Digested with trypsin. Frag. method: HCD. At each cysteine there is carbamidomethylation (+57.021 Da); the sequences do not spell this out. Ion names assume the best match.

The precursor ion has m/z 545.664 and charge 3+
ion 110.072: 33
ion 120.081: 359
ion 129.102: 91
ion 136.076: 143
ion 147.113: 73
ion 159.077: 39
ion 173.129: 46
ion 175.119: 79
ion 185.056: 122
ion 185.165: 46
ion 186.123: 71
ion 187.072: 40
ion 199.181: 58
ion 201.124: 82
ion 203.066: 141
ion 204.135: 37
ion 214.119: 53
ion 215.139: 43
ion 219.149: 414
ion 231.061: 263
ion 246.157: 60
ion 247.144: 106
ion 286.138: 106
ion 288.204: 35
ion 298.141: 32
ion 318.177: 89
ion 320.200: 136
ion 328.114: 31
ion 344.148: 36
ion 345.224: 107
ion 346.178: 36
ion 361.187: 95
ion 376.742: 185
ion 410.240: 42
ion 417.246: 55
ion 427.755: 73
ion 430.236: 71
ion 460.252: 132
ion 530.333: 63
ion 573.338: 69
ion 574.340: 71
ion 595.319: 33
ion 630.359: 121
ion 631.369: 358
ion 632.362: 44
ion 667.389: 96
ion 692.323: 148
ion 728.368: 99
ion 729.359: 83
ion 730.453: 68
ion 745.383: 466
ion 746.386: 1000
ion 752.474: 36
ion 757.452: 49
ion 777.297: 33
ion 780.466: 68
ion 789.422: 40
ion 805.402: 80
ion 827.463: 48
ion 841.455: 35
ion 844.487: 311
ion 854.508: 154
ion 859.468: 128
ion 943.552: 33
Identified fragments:
  147.113 y1
  757.452 y7
  854.508 y8
  427.755 y8 2+
  667.389 b6
  780.466 b7
  129.102 y1-H2O
  752.474 a7
Top candidate: RKPDGILPNGLNVIK selected as M+1
Certainty: 40%
Other possibilities: anything else (prob. 60%)
Neutral mass: 1633.970 Da (M+1 peak)